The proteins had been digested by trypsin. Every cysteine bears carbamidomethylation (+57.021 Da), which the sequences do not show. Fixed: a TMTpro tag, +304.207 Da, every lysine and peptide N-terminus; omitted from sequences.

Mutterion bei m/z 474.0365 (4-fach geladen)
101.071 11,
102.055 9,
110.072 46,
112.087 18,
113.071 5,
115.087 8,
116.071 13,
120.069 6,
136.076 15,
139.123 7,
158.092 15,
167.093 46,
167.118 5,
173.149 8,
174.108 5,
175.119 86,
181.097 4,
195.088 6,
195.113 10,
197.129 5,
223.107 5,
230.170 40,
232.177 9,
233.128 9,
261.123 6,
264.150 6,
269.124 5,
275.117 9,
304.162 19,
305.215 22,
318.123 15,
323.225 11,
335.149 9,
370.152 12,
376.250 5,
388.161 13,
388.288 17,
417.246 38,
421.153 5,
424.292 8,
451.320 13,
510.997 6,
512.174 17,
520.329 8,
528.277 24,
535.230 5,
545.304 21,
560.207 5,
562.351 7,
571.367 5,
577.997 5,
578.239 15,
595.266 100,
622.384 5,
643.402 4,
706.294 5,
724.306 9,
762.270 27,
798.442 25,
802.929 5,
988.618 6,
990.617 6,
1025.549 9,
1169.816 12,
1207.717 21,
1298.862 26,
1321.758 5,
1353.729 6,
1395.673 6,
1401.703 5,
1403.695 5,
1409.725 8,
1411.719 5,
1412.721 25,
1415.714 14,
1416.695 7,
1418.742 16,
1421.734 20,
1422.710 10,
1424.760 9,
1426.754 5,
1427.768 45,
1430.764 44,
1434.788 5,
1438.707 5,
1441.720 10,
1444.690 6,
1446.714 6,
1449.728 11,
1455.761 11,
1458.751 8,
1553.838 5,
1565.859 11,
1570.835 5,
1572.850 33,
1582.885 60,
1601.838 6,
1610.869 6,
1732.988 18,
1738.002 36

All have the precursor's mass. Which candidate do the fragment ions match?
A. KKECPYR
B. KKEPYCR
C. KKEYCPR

Select B (KKEPYCR). Ion matches (b and y): 5 for A, 7 for B and 5 for C.

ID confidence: probable, 95%
Peaks accounted for: 175.119 (y1), 335.149 (y2), 595.266 (y4), 724.306 (y5), 1169.816 (b2), 1298.862 (b3), 520.329 (b5³⁺), 158.092 (y1-NH3), 318.123 (y2-NH3), 578.239 (y4-NH3), 706.294 (y5-H2O), 421.153 (internal PYC), 102.055 (imm E), 112.087 (imm R-NH3), 136.076 (imm Y), 305.215 (whole tag)